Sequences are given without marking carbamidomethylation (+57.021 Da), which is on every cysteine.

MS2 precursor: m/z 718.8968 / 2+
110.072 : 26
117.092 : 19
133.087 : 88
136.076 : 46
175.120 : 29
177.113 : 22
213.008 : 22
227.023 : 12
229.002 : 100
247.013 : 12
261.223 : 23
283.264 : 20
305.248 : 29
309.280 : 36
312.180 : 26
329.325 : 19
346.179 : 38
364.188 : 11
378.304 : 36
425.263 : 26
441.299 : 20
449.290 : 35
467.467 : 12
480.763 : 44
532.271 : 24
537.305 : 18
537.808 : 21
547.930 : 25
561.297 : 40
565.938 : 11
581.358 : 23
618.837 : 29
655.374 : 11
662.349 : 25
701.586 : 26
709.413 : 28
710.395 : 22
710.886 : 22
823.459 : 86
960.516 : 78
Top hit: LSYLHNQGVIHR [99%]
Formula: C64H101N21O17
Monoisotopic mass: 1435.7684 Da
Error: +7.4 ppm
Intensity explained: 45%
Cleavages seen: 10 of 11
Precursor neutral mass: 1435.779 Da
Stretches of unproven order: G8-V9
Explained peaks:
110.072 : 26 = imm(H)
117.092 : 19 = n/a
133.087 : 88 = n/a
136.076 : 46 = imm(Y)
175.120 : 29 = y1
177.113 : 22 = n/a
213.008 : 22 = n/a
227.023 : 12 = n/a
229.002 : 100 = n/a
247.013 : 12 = n/a
261.223 : 23 = n/a
283.264 : 20 = n/a
305.248 : 29 = n/a
309.280 : 36 = n/a
312.180 : 26 = y2
329.325 : 19 = n/a
346.179 : 38 = b3-H2O
364.188 : 11 = b3
378.304 : 36 = n/a
425.263 : 26 = y3
441.299 : 20 = n/a
449.290 : 35 = n/a
467.467 : 12 = n/a
480.763 : 44 = y8(2+)
532.271 : 24 = n/a
537.305 : 18 = y9(2+)
537.808 : 21 = y9(2+) iso1
547.930 : 25 = n/a
561.297 : 40 = n/a
565.938 : 11 = n/a
581.358 : 23 = y5
618.837 : 29 = y10(2+)
655.374 : 11 = n/a
662.349 : 25 = y11(2+)
701.586 : 26 = n/a
709.413 : 28 = y6
710.395 : 22 = n/a
710.886 : 22 = n/a
823.459 : 86 = y7
960.516 : 78 = y8

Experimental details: The sample material stems from Homo sapiens. Acquired with HCD fragmentation.